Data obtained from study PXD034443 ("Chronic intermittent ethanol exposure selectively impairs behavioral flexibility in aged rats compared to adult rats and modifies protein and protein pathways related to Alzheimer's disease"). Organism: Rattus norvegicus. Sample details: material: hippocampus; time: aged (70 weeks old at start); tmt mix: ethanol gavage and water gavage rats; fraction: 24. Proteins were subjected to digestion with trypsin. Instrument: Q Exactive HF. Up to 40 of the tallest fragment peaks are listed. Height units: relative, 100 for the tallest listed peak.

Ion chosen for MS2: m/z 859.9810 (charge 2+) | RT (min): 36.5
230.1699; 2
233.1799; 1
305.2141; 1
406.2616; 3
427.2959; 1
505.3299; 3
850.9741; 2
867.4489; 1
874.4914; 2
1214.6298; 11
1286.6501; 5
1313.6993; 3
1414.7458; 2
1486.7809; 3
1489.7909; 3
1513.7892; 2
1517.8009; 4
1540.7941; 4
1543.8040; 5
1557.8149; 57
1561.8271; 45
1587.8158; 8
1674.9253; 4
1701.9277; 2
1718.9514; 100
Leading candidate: [+304.2071]-TVPNEATQTK[+304.2071] with a sodium ion in place of a proton (+21.982 Da); the site is not settled
Assignment confidence: 40%
Marked peaks: y8 = 1214.6298 | y9 = 1313.6993 | b1 = 406.2616 | b2 = 505.3299 | b5 = 867.4489 | p-18(2+) = 850.9741 | p = 1718.9514 | cleaved tag = 305.2141